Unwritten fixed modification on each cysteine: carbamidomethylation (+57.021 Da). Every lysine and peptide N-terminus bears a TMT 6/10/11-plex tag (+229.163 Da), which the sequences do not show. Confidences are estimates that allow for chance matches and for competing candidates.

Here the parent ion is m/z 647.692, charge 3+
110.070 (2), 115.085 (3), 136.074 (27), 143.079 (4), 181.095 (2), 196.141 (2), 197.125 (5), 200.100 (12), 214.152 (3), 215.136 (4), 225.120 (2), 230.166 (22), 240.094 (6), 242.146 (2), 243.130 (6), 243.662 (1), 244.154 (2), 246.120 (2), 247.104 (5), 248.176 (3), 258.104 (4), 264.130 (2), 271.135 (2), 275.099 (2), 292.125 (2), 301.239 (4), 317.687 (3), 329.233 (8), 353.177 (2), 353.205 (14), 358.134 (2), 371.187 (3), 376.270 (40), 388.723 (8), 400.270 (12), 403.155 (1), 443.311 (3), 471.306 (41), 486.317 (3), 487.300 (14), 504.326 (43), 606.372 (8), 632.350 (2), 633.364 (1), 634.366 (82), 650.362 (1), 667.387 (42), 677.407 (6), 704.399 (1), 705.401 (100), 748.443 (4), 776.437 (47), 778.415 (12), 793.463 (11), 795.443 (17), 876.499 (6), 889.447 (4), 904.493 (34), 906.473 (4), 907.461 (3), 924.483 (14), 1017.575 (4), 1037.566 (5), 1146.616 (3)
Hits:
1. VAAYAAQLEQYQK	99%
Elemental formula: C83[13C]8H143N19[15N]2O25 | Taxon: Mus musculus | Residues whose order the peaks leave open: none
Matched peaks:
mz,ion
115.085,internal-AA-28
136.074,Imm-Y
143.079,internal-AA
200.100,internal-AQ
214.152,internal-QL-28
215.136,internal-LE-28
225.120,internal-LE-18
230.166,cleaved tag
240.094,internal-EQ-18
242.146,internal-QL
243.130,internal-LE
244.154,y2-17^2+
258.104,internal-EQ
264.130,internal-QY-28
271.135,internal-AAQ
292.125,internal-QY
301.239,a1
329.233,b1
353.177,internal-QLE-18
371.187,internal-QLE
376.270,y1
400.270,b2
443.311,a3
471.306,b3
486.317,y2-18
487.300,y2-17
504.326,y2
606.372,a4
634.366,b4
650.362,y3-17
667.387,y3
677.407,a5
705.401,b5
748.443,a6
776.437,b6
778.415,y4-17
795.443,y4
876.499,a7
904.493,b7
906.473,y5-18
907.461,y5-17
924.483,y5
1017.575,b8
1037.566,y6
1146.616,b9

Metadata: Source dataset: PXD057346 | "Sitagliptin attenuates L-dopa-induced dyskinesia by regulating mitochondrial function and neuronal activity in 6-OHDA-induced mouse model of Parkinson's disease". The specimen is from Mus musculus. Recorded for this sample: run type: fraction series; material: striatum; mixed conditions: vehicle + L-dopa and sitagliptin + L-dopa; fraction: fraction 03. The sample was digested using trypsin. Fragmentation was carried out by HCD, with Orbitrap Exploris 240 as the instrument.